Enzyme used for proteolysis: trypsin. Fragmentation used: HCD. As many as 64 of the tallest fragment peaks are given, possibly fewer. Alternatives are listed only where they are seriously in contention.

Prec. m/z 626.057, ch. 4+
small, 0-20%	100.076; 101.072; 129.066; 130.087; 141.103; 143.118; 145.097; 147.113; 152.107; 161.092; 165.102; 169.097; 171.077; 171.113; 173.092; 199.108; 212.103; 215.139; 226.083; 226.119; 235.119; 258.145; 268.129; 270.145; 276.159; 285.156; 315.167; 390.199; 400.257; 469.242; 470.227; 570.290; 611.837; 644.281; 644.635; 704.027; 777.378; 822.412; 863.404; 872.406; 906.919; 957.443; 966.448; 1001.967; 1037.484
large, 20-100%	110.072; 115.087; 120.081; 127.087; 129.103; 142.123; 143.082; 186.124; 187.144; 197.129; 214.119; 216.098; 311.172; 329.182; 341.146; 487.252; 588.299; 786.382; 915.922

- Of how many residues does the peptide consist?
  Peptide length = 24 residues.

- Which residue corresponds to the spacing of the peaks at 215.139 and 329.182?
  The step is 114.043; asparagine (N) has residue mass 114.043 and matches it.

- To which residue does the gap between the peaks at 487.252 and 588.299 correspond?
  The spacing of 101.047 matches threonine (T), whose residue mass is 101.048.

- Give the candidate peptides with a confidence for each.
  1. LTNVAATSGDGYRGQTSPHTPNEK	99%

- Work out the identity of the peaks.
  101.072 immonium Q; 110.072 immonium H; 115.087 int AA-CO; 129.103 y1-H2O; 130.087 y1-NH3; 143.082 int AA; 143.118 int VA-CO; 145.097 int AT-CO; 147.113 y1; 171.113 int VA; 173.092 int AT; 186.124 int NV-CO; 187.144 a2; 197.129 b2-H2O; 199.108 int TP; 212.103 int PN; 214.119 int NV; 215.139 b2; 216.098 int TN; 235.119 int PH; 258.145 y2-H2O; 276.159 y2; 285.156 int NVA; 311.172 b3-H2O; 315.167 int TNV; 329.182 b3; 341.146 int PNE; 390.199 y3; 469.242 y4-H2O; 470.227 y4-NH3; 487.252 y4; 570.290 y5-H2O; 588.299 y5; 644.635 y18^3+; 777.378 y14-H2O^2+; 786.382 y14^2+; 822.412 y7; 863.404 y16-H2O^2+; 872.406 y16^2+; 906.919 y17-H2O^2+; 915.922 y17^2+; 966.448 y18^2+; 1001.967 y19^2+; 1037.484 y20^2+

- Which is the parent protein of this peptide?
  Prolyl 3-hydroxylase 1 (P3H1, Q32P28), residues 489 to 512.

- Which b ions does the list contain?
  b2 and b3.